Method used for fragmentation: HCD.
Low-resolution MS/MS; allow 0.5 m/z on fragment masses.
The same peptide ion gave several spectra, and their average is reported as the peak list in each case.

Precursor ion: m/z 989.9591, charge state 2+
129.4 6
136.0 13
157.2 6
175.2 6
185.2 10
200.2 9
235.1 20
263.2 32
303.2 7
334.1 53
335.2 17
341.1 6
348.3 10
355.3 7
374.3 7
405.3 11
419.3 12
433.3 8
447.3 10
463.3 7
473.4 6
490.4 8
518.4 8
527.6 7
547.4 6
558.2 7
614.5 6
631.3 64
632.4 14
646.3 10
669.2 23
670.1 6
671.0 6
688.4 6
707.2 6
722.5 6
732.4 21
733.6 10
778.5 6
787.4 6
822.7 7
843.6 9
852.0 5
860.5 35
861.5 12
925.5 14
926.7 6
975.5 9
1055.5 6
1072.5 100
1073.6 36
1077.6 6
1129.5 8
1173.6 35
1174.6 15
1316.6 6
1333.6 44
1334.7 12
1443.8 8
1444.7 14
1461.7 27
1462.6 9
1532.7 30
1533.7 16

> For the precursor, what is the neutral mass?
1977.904 Da, which is the difference m/z − 1.00728 multiplied by 2.

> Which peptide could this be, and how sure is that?
- VYALAQC[Carbamidomethyl]TPDQTPAQC[Carbamidomethyl]R 99%

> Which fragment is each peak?
1072.5 = y9+, 631.3 = y5+, 334.1 = b3+, 1333.6 = y11+, 1073.6 = y9+ isotope, 1173.6 = y10+, 860.5 = y7+, 263.2 = b2+, 1532.7 = y13+, 1461.7 = y12+, 732.4 = y6+, 235.1 = a2+, 335.2 = y2+, 1533.7 = y13+ isotope, 1174.6 = y10+ isotope, 632.4 = y5+ isotope, 1444.7 = y12-NH3+, 136.0 = Imm-Y, 1334.7 = y11+ isotope, 419.3 = a4+, 861.5 = y7+ isotope, 646.3 = b6+, 447.3 = b4+, 1462.6 = y12+ isotope, 975.5 = y8+, 490.4 = a5+, 518.4 = b5+, 1443.8 = y12-H2O+, 463.3 = y3+, 1316.6 = y11-NH3+, 1055.5 = y9-NH3+, 722.5 = y12-H2O++, 157.2 = y1-H2O+, 778.5 = a7+, 175.2 = y1+